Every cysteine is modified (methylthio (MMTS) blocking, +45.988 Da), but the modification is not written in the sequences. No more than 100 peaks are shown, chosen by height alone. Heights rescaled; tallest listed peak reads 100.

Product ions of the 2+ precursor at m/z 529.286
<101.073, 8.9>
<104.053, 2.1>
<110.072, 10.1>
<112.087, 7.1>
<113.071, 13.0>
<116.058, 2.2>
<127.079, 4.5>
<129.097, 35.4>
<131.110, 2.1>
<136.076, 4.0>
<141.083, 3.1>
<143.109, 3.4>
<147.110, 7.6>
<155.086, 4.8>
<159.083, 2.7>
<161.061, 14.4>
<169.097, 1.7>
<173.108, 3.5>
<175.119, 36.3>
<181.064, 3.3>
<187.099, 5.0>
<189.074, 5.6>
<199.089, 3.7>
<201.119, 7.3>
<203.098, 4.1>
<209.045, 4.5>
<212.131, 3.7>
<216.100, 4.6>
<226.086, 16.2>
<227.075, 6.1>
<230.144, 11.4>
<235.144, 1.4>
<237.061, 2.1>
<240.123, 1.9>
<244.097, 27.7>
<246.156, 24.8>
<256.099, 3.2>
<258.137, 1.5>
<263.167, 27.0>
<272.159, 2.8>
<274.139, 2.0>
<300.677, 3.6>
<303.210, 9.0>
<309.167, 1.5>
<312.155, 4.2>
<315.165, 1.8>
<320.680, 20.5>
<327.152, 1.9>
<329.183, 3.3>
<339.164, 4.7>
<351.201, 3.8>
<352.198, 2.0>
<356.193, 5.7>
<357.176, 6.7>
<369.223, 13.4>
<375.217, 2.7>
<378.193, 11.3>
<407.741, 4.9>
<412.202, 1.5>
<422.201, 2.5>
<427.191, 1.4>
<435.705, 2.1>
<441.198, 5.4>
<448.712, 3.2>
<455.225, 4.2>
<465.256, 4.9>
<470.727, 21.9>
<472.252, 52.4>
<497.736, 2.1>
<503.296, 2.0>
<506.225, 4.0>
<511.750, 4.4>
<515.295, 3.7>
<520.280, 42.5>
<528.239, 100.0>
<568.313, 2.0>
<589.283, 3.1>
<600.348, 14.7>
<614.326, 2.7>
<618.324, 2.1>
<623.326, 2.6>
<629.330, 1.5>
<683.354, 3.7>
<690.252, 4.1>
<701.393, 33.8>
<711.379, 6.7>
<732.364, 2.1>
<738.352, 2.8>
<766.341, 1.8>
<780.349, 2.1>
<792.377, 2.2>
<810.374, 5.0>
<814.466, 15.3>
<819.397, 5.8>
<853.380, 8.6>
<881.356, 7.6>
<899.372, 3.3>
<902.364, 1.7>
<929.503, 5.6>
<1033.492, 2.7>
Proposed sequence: QDITKPEAR (confidence 0.99)
Mods: none; Elemental formula: C44H76N14O16; Cleavages seen: 7 of 8; Order not fixed by the main ion series: P6-E7
Explained peaks: a(1) = 101.07 | imm R-NH3 = 112.09 | y(1) = 175.12 | a(2) = 216.10 | b(2)-H2O = 226.09 | y(2) = 246.16 | y(5)^2+ = 300.68 | a(3) = 329.18 | b(3)-H2O = 339.16 | y(6)^2+ = 351.20 | b(3) = 357.18 | y(7)^2+ = 407.74 | b(4)-NH3 = 441.20 | y(4)-NH3 = 455.23 | y(8)^2+ = 465.26 | y(4) = 472.25 | precursor-H2O^2+ = 520.28 | b(5)-H2O = 568.31 | y(5) = 600.35 | y(6) = 701.39 | y(8) = 929.50

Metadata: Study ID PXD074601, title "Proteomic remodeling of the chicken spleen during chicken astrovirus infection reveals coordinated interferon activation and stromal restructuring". The sample under study is from Gallus gallus. The protease here was trypsin. Tandem mass spectra were obtained on Q Exactive.